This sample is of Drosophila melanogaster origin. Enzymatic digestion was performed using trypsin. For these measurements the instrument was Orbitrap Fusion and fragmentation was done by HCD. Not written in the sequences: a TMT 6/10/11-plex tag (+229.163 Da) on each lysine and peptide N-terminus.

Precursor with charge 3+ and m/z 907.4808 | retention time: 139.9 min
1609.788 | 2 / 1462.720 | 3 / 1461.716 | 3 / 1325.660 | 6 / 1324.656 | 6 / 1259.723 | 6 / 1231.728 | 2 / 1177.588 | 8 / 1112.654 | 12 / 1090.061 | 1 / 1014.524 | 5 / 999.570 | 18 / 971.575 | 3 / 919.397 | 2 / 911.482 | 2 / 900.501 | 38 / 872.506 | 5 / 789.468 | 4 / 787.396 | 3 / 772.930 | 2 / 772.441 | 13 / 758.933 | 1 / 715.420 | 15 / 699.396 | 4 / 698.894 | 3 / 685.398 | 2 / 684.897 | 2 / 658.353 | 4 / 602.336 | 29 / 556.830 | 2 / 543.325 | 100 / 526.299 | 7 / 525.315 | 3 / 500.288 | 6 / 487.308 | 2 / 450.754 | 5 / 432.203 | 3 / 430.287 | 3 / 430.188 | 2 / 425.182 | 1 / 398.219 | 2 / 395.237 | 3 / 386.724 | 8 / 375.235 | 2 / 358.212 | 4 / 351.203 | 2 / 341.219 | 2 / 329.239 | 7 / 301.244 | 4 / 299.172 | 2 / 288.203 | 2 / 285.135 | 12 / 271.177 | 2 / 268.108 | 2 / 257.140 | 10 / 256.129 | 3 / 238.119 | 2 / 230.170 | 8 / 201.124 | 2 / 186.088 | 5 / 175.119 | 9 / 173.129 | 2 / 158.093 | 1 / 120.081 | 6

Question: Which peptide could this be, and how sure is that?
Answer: {"VTGDLGQVLFHFYNLEDPASIR": 0.99}

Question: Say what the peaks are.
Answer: 120.081 is imm. F; 158.093 is y1-NH3; 173.129 is internal-SI-CO; 175.119 is y1; 186.088 is internal-GQ; 201.124 is internal-SI; 230.170 is intact tag; 238.119 is internal-PAS-H2O; 256.129 is internal-PAS; 257.140 is internal-FH-CO; 271.177 is y2-NH3; 285.135 is internal-FH; 288.203 is y2; 299.172 is internal-LGQ; 301.244 is a1; 329.239 is b1; 341.219 is internal-QVL; 358.212 is y3-NH3; 375.235 is y3; 398.219 is internal-LFH; 425.182 is internal-FYN; 430.287 is b2; 432.203 is internal-FHF; 487.308 is b3; 525.315 is y5-H2O; 526.299 is y5-NH3; 543.325 is y5; 602.336 is b4; 658.353 is y6; 698.894 is b11++; 699.396 is b11++ 13C; 715.420 is b5; 772.441 is b6; 787.396 is y7; 872.506 is a7; 900.501 is b7; 971.575 is a8; 999.570 is b8; 1014.524 is y9; 1112.654 is b9; 1177.588 is y10; 1231.728 is a10; 1259.723 is b10; 1324.656 is y11; 1325.660 is y11 13C; 1461.716 is y12; 1462.720 is y12 13C

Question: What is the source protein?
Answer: NADH dehydrogenase [ubiquinone] 1 alpha subcomplex subunit 9, mitochondrial (CG6020-RA, A0A024E3A5), residues 106 to 127 (other genes whose proteins hold it: 1).

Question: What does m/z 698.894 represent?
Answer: You are looking at b11++ at m/z 698.894, which corresponds to the first 11 residues (VTGDLGQVLFH), charge 2+.

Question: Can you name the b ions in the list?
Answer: b1, b2, b3, b4, b5, b6, b7, b8, b9, b10 and b11.

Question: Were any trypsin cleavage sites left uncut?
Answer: Count: 0.